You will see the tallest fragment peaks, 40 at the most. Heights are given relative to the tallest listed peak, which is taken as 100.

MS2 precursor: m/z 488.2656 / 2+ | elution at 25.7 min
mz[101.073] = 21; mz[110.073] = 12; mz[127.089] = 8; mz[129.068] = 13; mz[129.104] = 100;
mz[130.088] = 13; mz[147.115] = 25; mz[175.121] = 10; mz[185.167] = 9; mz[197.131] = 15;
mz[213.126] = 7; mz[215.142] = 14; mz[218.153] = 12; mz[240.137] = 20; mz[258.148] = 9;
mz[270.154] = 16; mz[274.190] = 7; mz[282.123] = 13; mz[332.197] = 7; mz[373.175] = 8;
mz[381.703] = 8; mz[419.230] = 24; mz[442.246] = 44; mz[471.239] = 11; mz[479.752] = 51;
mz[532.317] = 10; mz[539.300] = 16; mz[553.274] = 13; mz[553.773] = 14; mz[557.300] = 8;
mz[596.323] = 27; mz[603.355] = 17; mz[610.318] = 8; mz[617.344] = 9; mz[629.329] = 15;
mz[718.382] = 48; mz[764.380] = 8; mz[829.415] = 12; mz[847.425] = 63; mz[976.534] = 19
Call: KEDAISNAK
Conf.: very high, 99%
PTMs: none; Molecular formula: C40H70N12O16; Calculated mass: 974.5033 Da; Precursor mass error: +13.7 ppm; Share of listed intensity explained: 56%; Cleavages seen: 8 of 8; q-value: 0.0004; Precursor neutral mass: 974.517 Da
Peak assignments:
129.104  y1-H2O
847.425  y8
479.752  p-NH3++
718.382  y7
147.115  y1
419.230  y4
240.137  b2-H2O
603.355  y6
130.088  y1-NH3
829.415  b8
218.153  y2
532.317  y5
258.148  b2
557.300  b5
373.175  b3
332.197  y3

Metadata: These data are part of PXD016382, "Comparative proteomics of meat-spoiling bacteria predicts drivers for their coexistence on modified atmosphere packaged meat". The sample: material: bacterial cells; medium: meat simulation medium; time: exponential growth phase. The protease here was trypsin. Fragmentation: HCD; instrument: Q Exactive HF-X.